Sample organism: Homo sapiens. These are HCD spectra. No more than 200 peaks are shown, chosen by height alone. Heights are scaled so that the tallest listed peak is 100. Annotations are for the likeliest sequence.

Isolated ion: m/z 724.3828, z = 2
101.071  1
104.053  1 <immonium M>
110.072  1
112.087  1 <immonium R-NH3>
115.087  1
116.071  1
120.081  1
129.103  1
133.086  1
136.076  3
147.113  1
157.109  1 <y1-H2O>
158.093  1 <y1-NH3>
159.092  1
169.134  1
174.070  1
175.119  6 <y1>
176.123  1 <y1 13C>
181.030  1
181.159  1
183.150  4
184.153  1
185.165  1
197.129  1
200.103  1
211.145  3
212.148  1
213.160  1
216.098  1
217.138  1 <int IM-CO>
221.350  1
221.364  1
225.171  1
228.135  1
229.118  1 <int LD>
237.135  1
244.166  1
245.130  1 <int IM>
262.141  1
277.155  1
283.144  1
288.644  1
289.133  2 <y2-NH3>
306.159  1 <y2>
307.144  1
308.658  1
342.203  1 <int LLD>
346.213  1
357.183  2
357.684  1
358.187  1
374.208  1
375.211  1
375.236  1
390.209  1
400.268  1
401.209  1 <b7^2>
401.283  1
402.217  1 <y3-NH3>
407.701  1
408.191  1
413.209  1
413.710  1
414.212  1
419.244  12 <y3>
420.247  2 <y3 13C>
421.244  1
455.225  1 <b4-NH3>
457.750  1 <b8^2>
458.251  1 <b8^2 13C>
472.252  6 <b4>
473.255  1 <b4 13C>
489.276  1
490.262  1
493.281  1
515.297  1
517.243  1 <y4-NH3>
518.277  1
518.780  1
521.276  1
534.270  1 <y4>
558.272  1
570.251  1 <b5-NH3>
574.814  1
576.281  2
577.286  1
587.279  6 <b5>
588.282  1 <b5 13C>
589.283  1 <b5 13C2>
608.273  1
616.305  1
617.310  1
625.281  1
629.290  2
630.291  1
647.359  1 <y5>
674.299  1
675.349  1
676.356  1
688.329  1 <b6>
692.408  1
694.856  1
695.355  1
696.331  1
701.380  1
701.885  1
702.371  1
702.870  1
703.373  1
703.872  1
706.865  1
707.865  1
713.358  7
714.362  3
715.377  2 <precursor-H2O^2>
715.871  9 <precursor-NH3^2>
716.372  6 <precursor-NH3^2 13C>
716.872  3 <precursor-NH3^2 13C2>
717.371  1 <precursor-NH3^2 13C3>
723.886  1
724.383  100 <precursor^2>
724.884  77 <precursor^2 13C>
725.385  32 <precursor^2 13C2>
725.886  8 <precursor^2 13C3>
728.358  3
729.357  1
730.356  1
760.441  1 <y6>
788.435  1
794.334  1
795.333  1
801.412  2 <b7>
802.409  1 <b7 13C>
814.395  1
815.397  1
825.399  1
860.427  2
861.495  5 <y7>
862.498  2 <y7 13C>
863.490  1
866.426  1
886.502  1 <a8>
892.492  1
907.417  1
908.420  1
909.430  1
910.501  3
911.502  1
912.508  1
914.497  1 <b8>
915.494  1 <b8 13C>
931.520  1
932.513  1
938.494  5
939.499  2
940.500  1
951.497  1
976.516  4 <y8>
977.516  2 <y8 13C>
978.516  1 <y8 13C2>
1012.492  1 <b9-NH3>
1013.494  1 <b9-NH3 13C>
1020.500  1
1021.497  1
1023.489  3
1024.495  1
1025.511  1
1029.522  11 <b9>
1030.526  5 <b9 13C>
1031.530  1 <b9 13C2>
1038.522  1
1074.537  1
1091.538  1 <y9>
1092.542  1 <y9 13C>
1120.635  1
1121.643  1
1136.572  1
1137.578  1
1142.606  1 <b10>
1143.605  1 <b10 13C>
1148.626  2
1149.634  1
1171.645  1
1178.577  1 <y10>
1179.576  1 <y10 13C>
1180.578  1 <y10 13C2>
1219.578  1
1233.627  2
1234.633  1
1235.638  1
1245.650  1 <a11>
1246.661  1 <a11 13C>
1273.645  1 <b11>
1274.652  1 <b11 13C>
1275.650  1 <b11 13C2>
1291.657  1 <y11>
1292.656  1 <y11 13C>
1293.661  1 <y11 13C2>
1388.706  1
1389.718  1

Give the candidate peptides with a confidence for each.
1. RLSDDTLLDIMR: 99%

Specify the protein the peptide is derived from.
Hexokinase HKDC1 (HKDC1, Q2TB90), residues 30 to 41.

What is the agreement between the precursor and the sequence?
By calculation the m/z is 724.3823, which means an error of +0.7 ppm.

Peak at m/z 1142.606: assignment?
m/z 1142.606 represents b10, namely the first 10 residues (RLSDDTLLDI), charge 1+.

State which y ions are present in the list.
y1, y2, y3, y4, y5, y6, y7, y8, y9, y10 and y11.